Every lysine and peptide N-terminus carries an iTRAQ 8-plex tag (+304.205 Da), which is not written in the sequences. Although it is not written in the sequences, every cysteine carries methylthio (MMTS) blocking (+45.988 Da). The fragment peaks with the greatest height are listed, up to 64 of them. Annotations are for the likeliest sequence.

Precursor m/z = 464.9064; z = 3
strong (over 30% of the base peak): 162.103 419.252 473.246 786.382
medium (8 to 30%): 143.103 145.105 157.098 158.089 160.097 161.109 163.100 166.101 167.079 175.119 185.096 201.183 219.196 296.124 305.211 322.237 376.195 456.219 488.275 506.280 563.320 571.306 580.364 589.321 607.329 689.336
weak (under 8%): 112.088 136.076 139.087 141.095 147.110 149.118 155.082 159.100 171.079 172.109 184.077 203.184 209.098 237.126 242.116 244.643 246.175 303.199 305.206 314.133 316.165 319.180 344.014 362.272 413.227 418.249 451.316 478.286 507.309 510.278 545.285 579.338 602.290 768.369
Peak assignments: Imm-R-NH3 = 112.088 | int PG = 155.082 | y1 = 175.119 | y5++ = 237.126 | int PSE-H2O = 296.124 | whole tag = 305.211 | int PSE = 314.133 | y4 = 376.195 | b1 = 419.252 | y5-NH3 = 456.219 | y5 = 473.246 | a2 = 478.286 | b2-H2O = 488.275 | b2 = 506.280 | a3 = 579.338 | b3-H2O = 589.321 | y6 = 602.290 | b3 = 607.329 | y8-H2O = 768.369 | y8 = 786.382
Ranked matches:
1) NSTPSEPGSGR, 99%
Modified residues: only the fixed ones
Molecular formula: C49[13C]7H93N18[15N]O22
Precursor error: +1.9 ppm
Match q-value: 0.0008
Protein match: Hepatoma-derived growth factor (HDGF, P51858)
Position in protein: 198-208
Residues whose order the peaks leave open: P4-S5, G8-G10

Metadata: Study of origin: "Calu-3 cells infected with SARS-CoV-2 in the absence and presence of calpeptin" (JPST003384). This one is from Homo sapiens. Experimental condition: strain: Calu-3; material: cells. The peptides result from digestion with trypsin. Spectra from TripleTOF 5600.